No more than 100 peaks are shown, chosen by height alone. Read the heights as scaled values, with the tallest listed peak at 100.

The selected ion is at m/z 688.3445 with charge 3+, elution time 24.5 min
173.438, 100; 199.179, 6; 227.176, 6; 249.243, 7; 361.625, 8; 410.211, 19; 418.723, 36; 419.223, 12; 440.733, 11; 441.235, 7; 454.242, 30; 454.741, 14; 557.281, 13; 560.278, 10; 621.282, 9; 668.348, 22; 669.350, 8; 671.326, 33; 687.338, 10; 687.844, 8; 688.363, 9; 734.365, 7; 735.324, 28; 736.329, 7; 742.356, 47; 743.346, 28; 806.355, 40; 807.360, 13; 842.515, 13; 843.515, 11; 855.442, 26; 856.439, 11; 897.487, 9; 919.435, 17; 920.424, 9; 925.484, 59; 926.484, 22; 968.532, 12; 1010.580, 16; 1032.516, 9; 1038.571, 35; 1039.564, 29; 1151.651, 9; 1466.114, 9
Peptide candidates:
1. [+42.0106]-M[+15.9949]RVNTNVSALIANNQM[+15.9949]GR, 90%
PTMs: acetylation on the N-terminus, oxidation on M1 and oxidation on M16 | Elemental formula: C82H143N29O29S2 | Monoisotopic mass: 2062.0048 Da | Share of listed intensity explained: 29% | Bond coverage: 5 of 17 | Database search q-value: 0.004 | Protein: Flagellin (fliC, Q18CX7) | Stretches of unproven order: M1-A9, N14-R18
Matched peaks: 621.282 y5; 735.324 y6 +N; 806.355 y7 +A; 919.435 y8 +I; 1032.516 y9 +L; 557.281 y5-64; 742.356 y7-64; 855.442 y8-64; 1039.564 y10-64; 736.329 y6 M+1; 807.360 y7 M+1; 856.439 y8-64 M+1

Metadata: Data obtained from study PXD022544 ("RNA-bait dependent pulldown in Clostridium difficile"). The sample was prepared from Clostridioides difficile 630. The sample: strain: 630; material: cell lysate; extract: RNA-bait pull-down eluate (streptavidin beads). The enzyme used for digestion was trypsin. The mass spectrometer used was Orbitrap Fusion, with HCD as the fragmentation method.